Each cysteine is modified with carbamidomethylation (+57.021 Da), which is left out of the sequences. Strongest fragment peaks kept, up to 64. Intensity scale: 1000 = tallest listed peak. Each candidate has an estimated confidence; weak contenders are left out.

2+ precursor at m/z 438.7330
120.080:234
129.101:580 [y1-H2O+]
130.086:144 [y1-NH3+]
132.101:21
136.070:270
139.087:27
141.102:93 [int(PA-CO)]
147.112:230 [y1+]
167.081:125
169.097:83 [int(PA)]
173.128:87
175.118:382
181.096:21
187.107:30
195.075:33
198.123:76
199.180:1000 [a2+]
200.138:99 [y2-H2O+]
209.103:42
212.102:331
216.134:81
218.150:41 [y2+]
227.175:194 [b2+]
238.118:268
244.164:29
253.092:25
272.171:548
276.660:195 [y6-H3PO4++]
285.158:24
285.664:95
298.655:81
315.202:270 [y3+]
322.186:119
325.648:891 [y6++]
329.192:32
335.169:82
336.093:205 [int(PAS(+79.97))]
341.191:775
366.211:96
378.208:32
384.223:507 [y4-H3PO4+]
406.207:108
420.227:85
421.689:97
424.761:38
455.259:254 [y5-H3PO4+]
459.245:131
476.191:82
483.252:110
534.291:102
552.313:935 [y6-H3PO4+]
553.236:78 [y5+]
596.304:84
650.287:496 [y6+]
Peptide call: LLPAS(+79.97)PAK [99%]
PTMs: phosphorylation on S5; Theoretical neutral mass: 875.4518 Da; Cleavages seen: 5 of 7; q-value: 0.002; From protein: HMG domain-containing protein 4 (HMGXB4, Q9UGU5); Neutral mass: 875.451 Da; Peptide ends: one end was not made by the enzyme; Stretches of unproven order: A4-S5

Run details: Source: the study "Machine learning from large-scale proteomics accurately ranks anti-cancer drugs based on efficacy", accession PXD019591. The biological source of the sample is Homo sapiens. The sample: material: cancer cell line. The protease used was trypsin. Analysis was carried out on Q Exactive Plus.